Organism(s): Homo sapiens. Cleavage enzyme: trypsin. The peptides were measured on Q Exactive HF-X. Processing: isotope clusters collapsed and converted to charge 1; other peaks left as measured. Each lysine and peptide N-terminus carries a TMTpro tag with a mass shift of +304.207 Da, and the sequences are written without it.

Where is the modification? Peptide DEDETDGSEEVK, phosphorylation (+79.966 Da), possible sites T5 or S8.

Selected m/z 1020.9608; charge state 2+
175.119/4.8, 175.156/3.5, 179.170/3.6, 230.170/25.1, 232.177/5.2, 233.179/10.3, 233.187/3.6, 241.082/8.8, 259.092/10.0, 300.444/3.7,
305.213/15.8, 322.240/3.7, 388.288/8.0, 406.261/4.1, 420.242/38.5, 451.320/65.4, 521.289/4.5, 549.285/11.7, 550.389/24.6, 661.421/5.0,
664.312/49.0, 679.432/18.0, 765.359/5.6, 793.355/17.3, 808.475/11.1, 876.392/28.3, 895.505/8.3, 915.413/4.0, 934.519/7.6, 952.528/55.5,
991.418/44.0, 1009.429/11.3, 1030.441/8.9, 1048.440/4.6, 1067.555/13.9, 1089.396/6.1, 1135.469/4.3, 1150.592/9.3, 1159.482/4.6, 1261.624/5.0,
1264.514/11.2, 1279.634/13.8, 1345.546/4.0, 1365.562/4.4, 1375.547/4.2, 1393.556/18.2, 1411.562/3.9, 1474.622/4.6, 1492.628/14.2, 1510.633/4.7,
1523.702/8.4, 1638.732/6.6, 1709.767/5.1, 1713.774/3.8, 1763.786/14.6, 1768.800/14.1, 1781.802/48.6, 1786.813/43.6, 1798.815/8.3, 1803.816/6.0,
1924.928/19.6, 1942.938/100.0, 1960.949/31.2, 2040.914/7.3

The signal assigned to y5 at 895.505, y6 at 952.528 and y7 at 1067.555 is compatible with T5 and not with S8. The modification is located at T5, i.e. DEDET[Phospho]DGSEEVK.

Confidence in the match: very strong, 99%
Peak annotations: 451.32: y1 +K, 550.39: y2 +V, 679.43: y3 +E, 808.48: y4 +E, 895.51: y5 +S, 952.53: y6 +G, 1067.56: y7 +D, 1492.63: y10 +DET[Phospho], 420.24: b1 +D, 549.29: b2 +E, 664.31: b3 +D, 793.36: b4 +E, 1089.40: b6 +T[Phospho]D, 661.42: y3-H2O, 934.52: y6-H2O, 1150.59: y8-H3PO4, 1279.63: y9-H3PO4, 1474.62: y10-H2O, 1523.70: y11-H3PO4, 876.39: b5-H3PO4, 991.42: b6-H3PO4, 1048.44: b7-H3PO4, 1135.47: b8-H3PO4, 1264.51: b9-H3PO4, 1393.56: b10-H3PO4, 521.29: a2, 765.36: a4, 2040.91: p, 241.08: internal-EE-H2O, 259.09: internal-EE, 305.21: whole tag